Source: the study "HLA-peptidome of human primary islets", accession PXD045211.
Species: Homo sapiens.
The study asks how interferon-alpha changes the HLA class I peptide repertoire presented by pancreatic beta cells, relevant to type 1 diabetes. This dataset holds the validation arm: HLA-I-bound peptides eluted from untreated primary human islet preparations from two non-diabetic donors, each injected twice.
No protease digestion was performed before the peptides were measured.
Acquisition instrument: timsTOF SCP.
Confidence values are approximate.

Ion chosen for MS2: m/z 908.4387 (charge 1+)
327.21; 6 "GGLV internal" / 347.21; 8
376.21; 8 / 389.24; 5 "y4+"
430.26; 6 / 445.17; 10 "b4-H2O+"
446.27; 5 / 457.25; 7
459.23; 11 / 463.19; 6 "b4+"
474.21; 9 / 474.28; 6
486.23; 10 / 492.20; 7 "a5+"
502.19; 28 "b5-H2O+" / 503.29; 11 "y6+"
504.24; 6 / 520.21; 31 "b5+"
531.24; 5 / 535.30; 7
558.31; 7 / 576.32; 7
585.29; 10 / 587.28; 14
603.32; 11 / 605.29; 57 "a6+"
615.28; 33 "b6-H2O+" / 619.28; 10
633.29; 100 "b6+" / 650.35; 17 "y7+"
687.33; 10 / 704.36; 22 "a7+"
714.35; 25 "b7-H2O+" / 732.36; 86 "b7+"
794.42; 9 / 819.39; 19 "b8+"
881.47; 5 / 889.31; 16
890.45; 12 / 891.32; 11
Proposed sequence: EEFGGLVSA
Chance of being right: 99%
Mods: none
Formula: C40H61N9O15
Mass error: +3.0 ppm
Explained intensity: 69%
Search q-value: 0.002
Organism: Homo sapiens
Neutral mass: 907.431 Da